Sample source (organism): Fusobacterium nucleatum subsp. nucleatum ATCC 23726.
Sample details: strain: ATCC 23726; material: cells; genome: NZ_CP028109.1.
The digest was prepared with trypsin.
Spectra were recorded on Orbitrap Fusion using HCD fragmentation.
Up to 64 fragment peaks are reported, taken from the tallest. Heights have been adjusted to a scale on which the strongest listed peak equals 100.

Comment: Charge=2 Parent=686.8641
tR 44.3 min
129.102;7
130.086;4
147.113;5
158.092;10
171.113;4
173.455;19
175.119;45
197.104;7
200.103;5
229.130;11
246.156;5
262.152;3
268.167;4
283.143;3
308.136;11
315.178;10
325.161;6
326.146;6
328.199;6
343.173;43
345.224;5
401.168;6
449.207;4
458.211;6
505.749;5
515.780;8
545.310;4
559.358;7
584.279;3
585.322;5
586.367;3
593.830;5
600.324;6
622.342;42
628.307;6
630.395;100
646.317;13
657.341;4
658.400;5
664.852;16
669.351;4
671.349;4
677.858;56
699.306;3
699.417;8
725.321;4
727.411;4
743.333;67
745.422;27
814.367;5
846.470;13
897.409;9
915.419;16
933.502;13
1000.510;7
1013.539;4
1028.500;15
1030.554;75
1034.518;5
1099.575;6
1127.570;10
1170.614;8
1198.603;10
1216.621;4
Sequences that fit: {"EGRPSTN(deam)ATLVAR": "99%"}
Modified residues: deamidation on N7
Calculated mass: 1371.7106 Da
Share of listed intensity explained: 81%
Bonds covered: 12 of 12
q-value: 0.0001
Observed mass: 1371.714 Da
Assigned peaks:
175.119 → y1
246.156 → y2
345.224 → y3
559.358 → y5
630.395 → y6
745.422 → y7
846.470 → y8
933.502 → y9
1030.554 → y10
515.780 → y10^2
593.830 → y11^2
622.342 → y12^2
343.173 → b3
628.307 → b6
743.333 → b7
814.367 → b8
915.419 → b9
458.211 → b9^2
1028.500 → b10
1127.570 → b11
1198.603 → b12
158.092 → y1-17
229.130 → y2-17
328.199 → y3-17
727.411 → y7-18
585.322 → y11-17^2
325.161 → b3-18
326.146 → b3-17
725.321 → b7-18
897.409 → b9-18
449.207 → b9-18^2
505.749 → b10-18^2
315.178 → a3
1000.510 → a10
1099.575 → a11
1170.614 → a12
677.858 → precursor-18^2
171.113 → VA internal
401.168 → PSTN(deam) internal